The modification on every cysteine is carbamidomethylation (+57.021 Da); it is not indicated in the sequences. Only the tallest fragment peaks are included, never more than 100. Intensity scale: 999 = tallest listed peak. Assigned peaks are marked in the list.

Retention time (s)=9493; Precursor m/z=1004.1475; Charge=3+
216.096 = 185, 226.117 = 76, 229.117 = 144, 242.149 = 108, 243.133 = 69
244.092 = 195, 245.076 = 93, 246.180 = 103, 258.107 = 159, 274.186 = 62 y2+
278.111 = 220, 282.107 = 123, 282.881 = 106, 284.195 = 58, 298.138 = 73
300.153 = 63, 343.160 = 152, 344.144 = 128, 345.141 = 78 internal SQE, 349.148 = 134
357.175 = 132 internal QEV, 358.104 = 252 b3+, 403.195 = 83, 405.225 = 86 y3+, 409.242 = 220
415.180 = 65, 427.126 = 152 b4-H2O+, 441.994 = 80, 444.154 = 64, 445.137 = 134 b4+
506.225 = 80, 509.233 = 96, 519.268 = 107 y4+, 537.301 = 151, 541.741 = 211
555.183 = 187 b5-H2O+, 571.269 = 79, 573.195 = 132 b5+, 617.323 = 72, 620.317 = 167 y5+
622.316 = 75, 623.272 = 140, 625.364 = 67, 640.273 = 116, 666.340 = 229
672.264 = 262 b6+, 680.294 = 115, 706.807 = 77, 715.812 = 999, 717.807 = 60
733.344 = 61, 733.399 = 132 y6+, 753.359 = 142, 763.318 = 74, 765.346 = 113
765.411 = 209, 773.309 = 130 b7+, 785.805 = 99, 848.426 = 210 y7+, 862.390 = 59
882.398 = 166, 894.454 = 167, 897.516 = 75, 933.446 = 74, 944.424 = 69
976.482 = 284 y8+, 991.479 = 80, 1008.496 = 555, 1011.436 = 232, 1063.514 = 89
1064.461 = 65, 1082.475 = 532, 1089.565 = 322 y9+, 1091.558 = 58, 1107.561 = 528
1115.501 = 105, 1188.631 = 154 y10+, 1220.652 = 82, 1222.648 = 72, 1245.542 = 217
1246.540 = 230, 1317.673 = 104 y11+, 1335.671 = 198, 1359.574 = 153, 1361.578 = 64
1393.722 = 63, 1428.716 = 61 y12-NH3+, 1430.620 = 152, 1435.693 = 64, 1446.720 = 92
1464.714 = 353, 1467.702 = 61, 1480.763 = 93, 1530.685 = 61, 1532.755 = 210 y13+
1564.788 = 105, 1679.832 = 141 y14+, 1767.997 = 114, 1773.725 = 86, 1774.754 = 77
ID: [-17.0265]-QDMSQVTSTEQLFSQEVIQDLTNMVR (0.99)
Mods: cyclisation to pyroglutamate on the N-terminus
Elemental formula: C126H204N34O47S2
Monoisotopic mass: 3009.4060 Da
Error: +4.9 ppm
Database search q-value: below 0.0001
Residues the ladder does not order: Q1-M3, S8-L12, S14-Q15, V25-R26

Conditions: Taxonomy: Sparus aurata. Experimental condition: material: skin mucus; treatment: hypoxia. Digestion protease: trypsin. Source instrument: Q Exactive.